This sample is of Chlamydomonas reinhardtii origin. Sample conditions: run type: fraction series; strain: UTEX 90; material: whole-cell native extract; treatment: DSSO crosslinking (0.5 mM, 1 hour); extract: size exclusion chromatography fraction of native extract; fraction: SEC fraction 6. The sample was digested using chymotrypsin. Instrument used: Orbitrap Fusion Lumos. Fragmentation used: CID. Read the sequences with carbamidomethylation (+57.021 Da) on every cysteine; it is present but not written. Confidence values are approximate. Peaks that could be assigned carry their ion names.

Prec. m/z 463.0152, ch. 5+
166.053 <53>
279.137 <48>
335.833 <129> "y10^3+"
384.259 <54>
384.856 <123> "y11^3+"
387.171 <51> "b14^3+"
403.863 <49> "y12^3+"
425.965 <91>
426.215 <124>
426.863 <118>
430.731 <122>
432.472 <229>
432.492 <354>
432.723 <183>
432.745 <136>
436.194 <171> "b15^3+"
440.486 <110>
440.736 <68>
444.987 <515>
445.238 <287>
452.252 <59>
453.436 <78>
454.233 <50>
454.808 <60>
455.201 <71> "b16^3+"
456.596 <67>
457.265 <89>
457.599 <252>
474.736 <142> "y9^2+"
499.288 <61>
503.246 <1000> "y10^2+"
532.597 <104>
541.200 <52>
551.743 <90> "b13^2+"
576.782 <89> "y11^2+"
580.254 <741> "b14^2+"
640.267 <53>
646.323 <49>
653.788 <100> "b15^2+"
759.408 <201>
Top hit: GGRREGGM(ox)GGGGGGFGGDRSGPRGF
Certainty: toss-up, 60%
Other candidates: none
Observed mass: 2310.040 Da